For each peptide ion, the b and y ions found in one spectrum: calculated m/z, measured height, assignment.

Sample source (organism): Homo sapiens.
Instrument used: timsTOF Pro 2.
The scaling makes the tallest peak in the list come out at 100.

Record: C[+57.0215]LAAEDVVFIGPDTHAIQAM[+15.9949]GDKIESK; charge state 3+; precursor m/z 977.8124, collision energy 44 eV
274.122 51 b2
345.159 69 b3
363.187 49 y3
416.196 42 b4
545.239 100 b5
604.366 38 y5
660.266 51 b6
759.334 43 b7
776.415 28 y7
813.385 47 b15^2
830.404 22 y15^2
858.403 36 b8
878.930 58 y16^2
907.441 28 y17^2
963.983 48 y18^2
1005.471 49 b9
1037.517 48 y19^2
1087.052 59 y20^2
1194.099 63 y22^2
1258.620 48 y23^2
1329.658 35 y25^2

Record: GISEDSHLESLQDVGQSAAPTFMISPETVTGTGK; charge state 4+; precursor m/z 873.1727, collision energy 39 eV
463.251 78 y5
488.751 98 y10^2
706.320 50 b13^2
783.398 98 y15^2
889.463 39 y9
891.911 6 b17^2
976.495 100 y10
1055.464 32 b10
1220.619 66 y12

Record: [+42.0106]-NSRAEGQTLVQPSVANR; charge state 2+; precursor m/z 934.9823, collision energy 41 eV
289.162 100 y2
643.352 58 y6
771.411 99 y7
886.401 82 b8
1098.554 65 b10
1226.612 83 b11

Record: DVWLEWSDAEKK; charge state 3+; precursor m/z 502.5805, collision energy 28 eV
215.103 92 b2
275.208 70 y2
401.182 69 b3
475.287 100 y4
514.266 76 b4
553.280 77 y9^2
590.314 82 y5
646.320 83 y10^2
677.346 85 y6
863.426 67 y7
992.468 83 y8
1105.552 36 y9

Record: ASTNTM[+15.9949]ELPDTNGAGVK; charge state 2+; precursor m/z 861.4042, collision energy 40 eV
622.250 53 b6
646.352 100 y7
751.293 75 b7
761.379 58 y8
858.432 62 y9
864.377 87 b8
961.430 54 b9
971.516 50 y10
1100.558 54 y11
1247.594 72 y12
1462.684 39 y14

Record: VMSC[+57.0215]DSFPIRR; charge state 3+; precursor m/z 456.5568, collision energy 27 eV
231.116 17 b2
344.716 21 y5^2
388.232 70 y6^2
445.746 21 y7^2
525.761 17 y8^2
541.357 24 y4
569.277 100 y9^2
634.797 43 y10^2
775.457 25 y6
1050.515 12 y8

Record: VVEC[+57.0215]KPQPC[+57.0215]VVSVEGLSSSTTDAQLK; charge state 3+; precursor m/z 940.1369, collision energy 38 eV
388.255 59 y3
459.293 42 y4
574.320 100 y5
599.291 82 b10^2
616.312 52 b5
718.367 68 y14^2
776.415 51 y7
806.397 91 b14^2
841.424 52 b7
934.966 51 b17^2
950.479 35 y9
1037.511 43 y10
1180.559 48 b22^2
1280.107 67 b24^2

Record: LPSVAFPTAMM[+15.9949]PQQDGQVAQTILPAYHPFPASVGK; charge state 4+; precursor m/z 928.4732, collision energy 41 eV
461.272 100 y5
468.282 62 b5
558.325 16 y6
615.350 45 b6
705.393 43 y7
712.403 32 b7
748.917 70 y14^2
799.440 72 y15^2
802.446 25 y8
813.451 47 b8
884.488 44 b9
898.988 37 y17^2
939.505 45 y9
1015.528 42 b10
1041.062 49 y20^2
1162.563 29 b11
1162.605 39 y22^2
1173.605 13 y11
1270.658 17 y12
1275.161 22 y24^2
1383.742 16 y13
1387.675 37 b13

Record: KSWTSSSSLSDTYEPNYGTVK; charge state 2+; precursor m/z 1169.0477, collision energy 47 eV
567.314 72 y5
764.357 100 b7
778.409 75 y7
1171.563 19 y10
1286.590 42 y11
1486.706 14 y13

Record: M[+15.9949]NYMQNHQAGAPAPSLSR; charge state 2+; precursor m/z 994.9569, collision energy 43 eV
559.320 57 y5
727.410 59 y7
855.468 53 y9
926.505 72 y10
935.350 93 b7
1054.564 100 y11
1063.408 72 b8
1359.557 61 b12

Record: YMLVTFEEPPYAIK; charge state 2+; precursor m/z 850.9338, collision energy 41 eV
295.111 74 b2
408.195 94 b3
688.403 69 y6
755.380 61 b6
884.422 44 b7
946.488 100 y8
1093.556 62 y9
1194.604 49 y10
1293.672 32 y11
1406.757 39 y12

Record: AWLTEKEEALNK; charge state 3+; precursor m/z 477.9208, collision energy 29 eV
261.156 64 y2
374.240 49 y3
480.753 82 y8^2
531.277 63 y9^2
587.819 100 y10^2
643.325 31 b11^2
680.859 47 y11^2
703.362 40 y6
831.457 63 y7
1061.547 72 y9